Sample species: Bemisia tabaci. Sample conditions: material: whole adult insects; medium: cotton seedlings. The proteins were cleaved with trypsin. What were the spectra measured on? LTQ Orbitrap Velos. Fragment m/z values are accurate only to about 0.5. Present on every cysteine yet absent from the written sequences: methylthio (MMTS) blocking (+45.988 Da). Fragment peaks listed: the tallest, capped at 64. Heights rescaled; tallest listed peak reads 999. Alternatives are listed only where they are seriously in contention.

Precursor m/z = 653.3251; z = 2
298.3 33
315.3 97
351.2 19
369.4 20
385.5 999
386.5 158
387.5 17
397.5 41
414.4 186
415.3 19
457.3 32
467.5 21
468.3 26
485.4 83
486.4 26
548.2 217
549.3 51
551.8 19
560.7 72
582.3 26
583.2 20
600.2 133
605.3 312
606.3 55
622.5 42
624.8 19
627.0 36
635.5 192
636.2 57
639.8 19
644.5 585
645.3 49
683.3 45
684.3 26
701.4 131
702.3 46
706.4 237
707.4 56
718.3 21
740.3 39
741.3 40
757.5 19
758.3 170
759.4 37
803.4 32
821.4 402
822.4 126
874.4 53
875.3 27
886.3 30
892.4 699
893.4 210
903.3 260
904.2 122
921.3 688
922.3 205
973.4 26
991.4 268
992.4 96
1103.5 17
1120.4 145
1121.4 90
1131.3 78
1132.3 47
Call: GQEVADTGYPIR
Probability correct: 99%
Formula: C56H88N16O20
Calculated monoisotopic mass: 1304.6361 Da
Error: -0.3 ppm
Backbone bonds with an ion: 8 of 11
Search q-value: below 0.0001
Ions assigned: 385.5 is y3 | 892.4 is y8 | 921.3 is b9 | 644.5 is precursor-H2O^2+ | 821.4 is y7 | 605.3 is y5 | 991.4 is y9 | 903.3 is b9-H2O | 706.4 is y6 | 548.2 is y4 | 893.4 is y8 13C | 922.3 is b9 13C | 414.4 is b4 | 758.3 is b8 | 386.5 is y3 13C | 1120.4 is y10 | 600.2 is b6 | 701.4 is b7 | 822.4 is y7 13C | 904.2 is b9-H2O 13C | 315.3 is b3 | 992.4 is y9 13C | 1121.4 is y10 13C | 485.4 is b5 | 707.4 is y6 13C | 606.3 is y5 13C | 874.4 is y8-H2O | 549.3 is y4 13C | 702.3 is b7 13C | 683.3 is b7-H2O | 741.3 is b8-NH3 | 740.3 is b8-H2O | 759.4 is b8 13C | 298.3 is b3-NH3 | 803.4 is y7-H2O | 457.3 is a5 | 875.3 is y8-H2O 13C | 486.4 is b5 13C | 582.3 is b6-H2O | 973.4 is y9-H2O | 468.3 is b5-NH3 | 415.3 is b4 13C